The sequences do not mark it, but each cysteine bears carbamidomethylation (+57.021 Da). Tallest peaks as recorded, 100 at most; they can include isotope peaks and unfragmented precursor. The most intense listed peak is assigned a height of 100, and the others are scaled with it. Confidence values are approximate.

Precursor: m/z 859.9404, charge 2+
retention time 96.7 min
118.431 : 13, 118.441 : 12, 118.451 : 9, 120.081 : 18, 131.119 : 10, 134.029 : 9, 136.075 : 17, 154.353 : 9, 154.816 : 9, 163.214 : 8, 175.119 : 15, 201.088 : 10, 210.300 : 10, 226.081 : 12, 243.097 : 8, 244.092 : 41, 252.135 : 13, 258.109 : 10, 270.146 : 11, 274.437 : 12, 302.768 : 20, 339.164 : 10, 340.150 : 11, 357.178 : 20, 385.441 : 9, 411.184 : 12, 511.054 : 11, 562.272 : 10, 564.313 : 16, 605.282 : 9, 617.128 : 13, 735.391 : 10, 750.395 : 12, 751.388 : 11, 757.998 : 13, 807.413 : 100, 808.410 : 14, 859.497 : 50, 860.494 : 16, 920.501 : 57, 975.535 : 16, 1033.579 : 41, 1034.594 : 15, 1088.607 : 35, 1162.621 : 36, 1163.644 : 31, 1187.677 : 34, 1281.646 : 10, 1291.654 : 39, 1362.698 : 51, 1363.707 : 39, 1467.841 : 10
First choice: QDIAEELLGWFLER
How sure: near certain
Alternatives: none
Modified residues: none; Theoretical neutral mass: 1717.8675 Da; Mass error: -0.7 ppm; Explained intensity: 53%; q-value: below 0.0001
What each peak is: 175.119 is y1 +R; 564.313 is y4 +FLE; 750.395 is y5 +W; 807.413 is y6 +G; 920.501 is y7 +L; 1033.579 is y8 +L; 1162.621 is y9 +E; 1291.654 is y10 +E; 1362.698 is y11 +A; 244.092 is b2 +QD; 357.178 is b3 +I; 226.081 is b2-H2O; 339.164 is b3-H2O; 340.150 is b3-NH3; 411.184 is b4-NH3; 201.088 is AE internal; 120.081 is imm F; 808.410 is y6 isotope; 1363.707 is y11 isotope

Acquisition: Organism of origin: Drosophila melanogaster. Sample conditions: material: flight muscle. Digest: trypsin. Fragmentation was carried out by HCD, with Q Exactive HF as the instrument.